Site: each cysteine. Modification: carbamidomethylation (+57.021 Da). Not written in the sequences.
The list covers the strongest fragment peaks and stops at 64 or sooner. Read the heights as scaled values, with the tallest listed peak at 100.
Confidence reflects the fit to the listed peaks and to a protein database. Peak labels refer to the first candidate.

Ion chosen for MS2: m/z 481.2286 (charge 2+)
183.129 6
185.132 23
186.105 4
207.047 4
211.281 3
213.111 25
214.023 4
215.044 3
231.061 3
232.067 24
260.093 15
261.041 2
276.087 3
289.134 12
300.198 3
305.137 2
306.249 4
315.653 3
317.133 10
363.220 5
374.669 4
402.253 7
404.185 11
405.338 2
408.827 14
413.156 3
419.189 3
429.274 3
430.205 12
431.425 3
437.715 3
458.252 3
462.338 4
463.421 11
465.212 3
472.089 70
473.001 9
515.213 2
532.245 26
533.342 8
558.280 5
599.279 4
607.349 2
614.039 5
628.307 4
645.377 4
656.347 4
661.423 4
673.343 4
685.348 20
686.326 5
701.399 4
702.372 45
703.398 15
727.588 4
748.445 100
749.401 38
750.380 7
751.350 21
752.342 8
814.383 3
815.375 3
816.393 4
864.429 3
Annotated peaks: 289.134 = a(3), 317.133 = b(3), 404.185 = y(3), 430.205 = b(4), 515.213 = y(4)-NH3, 532.245 = y(4), 558.280 = b(5), 628.307 = y(5)-NH3, 685.348 = y(6)-NH3, 702.372 = y(6)
Candidate peptides:
* CVGIQNN(+0.98)R 80%
* CVGIQN(+0.98)NR 20%
Organism: Thermaerobacillus caldiproteolyticus; Observed mass: 960.443 Da

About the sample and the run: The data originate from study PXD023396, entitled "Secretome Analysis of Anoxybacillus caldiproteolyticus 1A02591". Taxonomy: Thermaerobacillus caldiproteolyticus. Conditions of this sample: strain: 1A02591; material: culture supernatant (secretome); medium: casein medium (0.3% casein, 0.2% yeast extract, artificial seawater, pH 7.5); time: 12 h growth at 55°C; extract: TCA/acetone precipitated proteins, trypsin digest; genome: JAEILW000000000. The protease used was trypsin. Spectra were recorded on LTQ Orbitrap Elite using CID fragmentation.